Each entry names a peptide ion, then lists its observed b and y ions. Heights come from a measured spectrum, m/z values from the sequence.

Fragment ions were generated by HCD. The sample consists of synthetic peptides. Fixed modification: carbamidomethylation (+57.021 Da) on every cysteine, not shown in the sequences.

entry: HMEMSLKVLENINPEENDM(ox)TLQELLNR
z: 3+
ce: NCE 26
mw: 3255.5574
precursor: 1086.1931
MZ height annotation
859.407 100 y14²⁺
770.387 52 b13²⁺
269.107 47 b2
772.431 43 y6
402.246 39 y3
1539.766 37 b13
289.162 36 y2
515.330 34 y4
644.373 33 y5
1069.553 28 b9
713.365 28 b12²⁺
1717.806 25 y14
729.306 24 b6
1362.668 23 y11
986.563 22 y8
885.515 22 y7
175.119 20 y1
1133.598 18 y9
1364.695 17 y23²⁺
916.428 15 y15²⁺
956.469 15 b8
656.823 15 b11²⁺
529.190 15 b4
857.401 14 b7
1491.711 14 y12
1425.723 14 b12
398.149 12 b3
947.956 12 b16²⁺
1248.625 12 y10
1198.596 11 b10
883.434 11 b15²⁺
818.913 11 b14²⁺
1312.639 10 b11
599.802 9 b10²⁺
1062.490 8 b18²⁺
1494.736 8 y25²⁺
616.222 8 b5
1831.849 7 y15
1200.589 5 y20²⁺
478.738 4 b8²⁺
535.280 4 b9²⁺
1264.637 4 y21²⁺
567.303 4 y9²⁺
810.880 4 y13²⁺

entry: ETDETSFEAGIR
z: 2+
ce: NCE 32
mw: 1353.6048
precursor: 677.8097
MZ height annotation
779.405 100 y7
880.452 79 y8
692.373 52 y6
416.262 43 y4
1124.522 41 y10
545.304 39 y5
1009.495 22 y9
345.224 21 y3
346.124 17 b3
175.119 15 y1
231.098 11 b2
288.203 3 y2
475.167 3 b4
1225.570 2 y11
576.215 1 b5
440.730 1 y8²⁺
346.690 1 y6²⁺

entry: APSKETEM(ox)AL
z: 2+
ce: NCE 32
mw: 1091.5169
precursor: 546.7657
MZ height annotation
511.247 100 y9²⁺
445.700 88 b8²⁺
924.434 82 y8
132.102 81 y1
203.139 75 y2
890.392 72 b8
743.357 56 b7
169.097 43 b2
961.430 37 b9
481.218 31 b9²⁺
1021.487 26 y9
350.174 21 y3
372.182 20 b7²⁺
513.267 15 b5

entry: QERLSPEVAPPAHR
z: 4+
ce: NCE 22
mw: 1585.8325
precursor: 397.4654
MZ height annotation
289.164 100 y5²⁺
480.268 86 y4
325.179 66 y9³⁺
577.320 51 y5
470.248 34 b8²⁺
420.714 22 b7²⁺
614.326 20 b5
505.767 19 b9²⁺
487.264 18 y9²⁺
383.215 18 y3
840.421 17 b7
324.682 16 y6²⁺
648.358 10 y6
312.178 10 y2
307.666 7 b5²⁺
391.884 7 y11³⁺
175.119 6 y1
374.217 6 y7²⁺
747.426 5 y7
240.638 5 y4²⁺
438.738 5 y8²⁺
939.489 4 b8
356.193 3 b6²⁺
354.189 2 y10³⁺
527.294 2 b4
414.210 1 b3
156.593 1 y2²⁺
249.814 1 y7³⁺
876.469 1 y8
486.932 1 y13³⁺

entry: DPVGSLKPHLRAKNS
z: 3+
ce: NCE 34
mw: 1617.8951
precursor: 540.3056
MZ height annotation
654.381 100 y12²⁺
922.522 58 y8
703.915 43 y13²⁺
213.087 34 b2
461.764 18 y8²⁺
312.155 14 b3
106.050 13 y1
525.812 10 y9²⁺
625.870 10 y11²⁺
582.354 7 y10²⁺
825.469 5 y7
688.410 5 y6
575.326 4 y5
369.177 4 b4
220.093 4 y2
413.238 4 y7²⁺
348.188 3 y3
1050.617 3 y9

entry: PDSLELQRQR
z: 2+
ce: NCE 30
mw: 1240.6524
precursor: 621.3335
MZ height annotation
515.294 100 y8²⁺
175.119 16 y1
300.119 6 b3
1067.548 6 b9
213.087 5 b2
572.807 4 y9²⁺
542.246 4 b5
350.714 4 y5²⁺
939.489 3 b8
303.178 3 y2
700.421 3 y5
471.778 1 y7²⁺
413.203 1 b4
655.330 1 b6

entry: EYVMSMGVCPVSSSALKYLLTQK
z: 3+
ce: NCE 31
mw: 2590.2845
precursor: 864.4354
MZ height annotation
293.113 100 b2
847.961 70 y15²⁺
767.946 68 y14²⁺
1534.884 47 y14
392.182 46 b3
926.006 43 y17²⁺
1035.042 42 y19²⁺
1100.562 36 y20²⁺
1338.763 34 y12
991.526 30 y18²⁺
376.219 28 y3
1694.915 18 y15
1251.731 17 y11
893.545 16 y7
765.451 15 y6
489.303 12 y4
147.113 12 y1
602.387 12 y5
275.171 10 y2
1077.667 9 y9
1006.630 8 y8
897.495 7 y16²⁺
1437.831 7 y13
1150.097 7 y21²⁺
1164.699 6 y10
523.222 5 b4